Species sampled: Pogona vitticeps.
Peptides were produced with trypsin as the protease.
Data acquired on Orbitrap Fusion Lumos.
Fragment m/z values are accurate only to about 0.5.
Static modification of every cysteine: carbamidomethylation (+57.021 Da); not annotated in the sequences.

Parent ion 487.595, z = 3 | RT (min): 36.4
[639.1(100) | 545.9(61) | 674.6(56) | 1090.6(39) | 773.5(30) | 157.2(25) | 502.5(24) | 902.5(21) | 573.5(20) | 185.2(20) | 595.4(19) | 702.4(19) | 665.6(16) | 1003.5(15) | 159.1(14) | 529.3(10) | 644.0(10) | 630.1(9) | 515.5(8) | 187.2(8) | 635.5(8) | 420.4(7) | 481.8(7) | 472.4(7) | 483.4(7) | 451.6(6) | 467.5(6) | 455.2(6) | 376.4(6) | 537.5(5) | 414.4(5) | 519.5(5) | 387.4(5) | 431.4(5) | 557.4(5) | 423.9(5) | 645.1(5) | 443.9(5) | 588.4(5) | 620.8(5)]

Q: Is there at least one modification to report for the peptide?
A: None to report.

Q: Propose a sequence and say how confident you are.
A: LASVSTEAEAAQRK [99%]

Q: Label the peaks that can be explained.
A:
* 157.2 = a2
* 185.2 = b2
* 387.4 = y7++
* 431.4 = y3
* 481.8 = parent-H2O+++
* 502.5 = y9++ or y4
* 545.9 = y10++
* 573.5 = y5
* 595.4 = y11++
* 630.1 = y12-H2O++
* 639.1 = y12++
* 665.6 = y13-H2O++
* 674.6 = y13++
* 702.4 = y6
* 773.5 = y7
* 902.5 = y8
* 1003.5 = y9
* 1090.6 = y10

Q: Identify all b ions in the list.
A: b2.

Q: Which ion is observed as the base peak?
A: mz=639.1; ion=y12++; description=the last 12 residues (SVSTEAEAAQRK), charge 2+

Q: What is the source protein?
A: Microtubule-associated protein (MAP2, A0A6J0SJ26), residues 880 to 893.